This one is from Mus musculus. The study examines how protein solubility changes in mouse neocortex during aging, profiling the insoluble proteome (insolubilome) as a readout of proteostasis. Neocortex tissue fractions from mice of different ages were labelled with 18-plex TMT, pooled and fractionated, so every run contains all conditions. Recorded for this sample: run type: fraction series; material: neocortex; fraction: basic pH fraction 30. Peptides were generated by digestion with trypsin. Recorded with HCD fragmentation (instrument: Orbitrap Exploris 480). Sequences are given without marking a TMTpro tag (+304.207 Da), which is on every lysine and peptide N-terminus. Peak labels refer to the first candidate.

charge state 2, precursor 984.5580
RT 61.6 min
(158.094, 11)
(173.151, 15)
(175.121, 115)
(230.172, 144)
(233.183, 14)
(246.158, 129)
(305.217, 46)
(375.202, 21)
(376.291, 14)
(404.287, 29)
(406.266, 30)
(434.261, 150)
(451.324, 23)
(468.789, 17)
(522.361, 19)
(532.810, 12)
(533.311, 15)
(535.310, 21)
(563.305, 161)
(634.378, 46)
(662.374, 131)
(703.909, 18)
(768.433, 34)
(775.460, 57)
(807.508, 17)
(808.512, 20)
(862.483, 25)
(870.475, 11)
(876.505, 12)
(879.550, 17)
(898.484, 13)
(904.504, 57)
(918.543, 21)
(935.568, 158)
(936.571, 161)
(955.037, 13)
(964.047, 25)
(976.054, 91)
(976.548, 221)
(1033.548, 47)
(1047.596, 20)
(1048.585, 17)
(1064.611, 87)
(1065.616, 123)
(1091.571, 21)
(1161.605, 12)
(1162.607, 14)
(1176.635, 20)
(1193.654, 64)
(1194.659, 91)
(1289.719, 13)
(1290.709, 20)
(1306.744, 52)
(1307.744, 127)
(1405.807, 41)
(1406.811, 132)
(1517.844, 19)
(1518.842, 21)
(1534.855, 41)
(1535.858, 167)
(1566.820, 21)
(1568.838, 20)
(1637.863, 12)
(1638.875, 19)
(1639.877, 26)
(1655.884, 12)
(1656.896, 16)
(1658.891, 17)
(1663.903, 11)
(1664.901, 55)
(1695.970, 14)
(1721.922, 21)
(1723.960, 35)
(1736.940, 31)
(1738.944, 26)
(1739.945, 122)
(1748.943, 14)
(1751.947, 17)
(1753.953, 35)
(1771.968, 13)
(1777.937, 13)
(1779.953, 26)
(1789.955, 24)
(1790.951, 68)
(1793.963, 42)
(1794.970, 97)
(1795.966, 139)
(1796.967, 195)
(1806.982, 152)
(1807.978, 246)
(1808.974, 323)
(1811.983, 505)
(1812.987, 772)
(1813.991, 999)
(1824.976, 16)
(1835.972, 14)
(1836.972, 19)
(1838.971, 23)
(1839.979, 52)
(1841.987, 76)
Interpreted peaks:
y1	175.121
y2	246.158
y3	375.202
y4	807.508
y6	935.568
y7	1064.611
y7²⁺	532.810
y8	1193.654
y9	1306.744
y10	1405.807
y11	1534.855
b1	434.261
b2	563.305
b3	662.374
b4	775.460
b5	904.504
b6	1033.548
b8	1161.605
y1-NH3	158.094
y6-NH3	918.543
y8-NH3	1176.635
y9-NH3	1289.719
a1	406.266
a2	535.310
a3	634.378
a5	876.505
whole tag	305.217
y7²⁺ M+1	533.311
y6 M+1	936.571
b8 M+1	1162.607
y8 M+1	1194.659
Sequence: EEVLEEGAKEAR, 0.99
Chemical formula: C72[13C]14H144N18[15N]4O29
Error: +9.8 ppm
Explained intensity: 24%
Bonds covered: 10 of 11
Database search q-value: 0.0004
Species: Mus musculus
Measured neutral mass: 1967.101 Da
Order taken from the database: G7-A8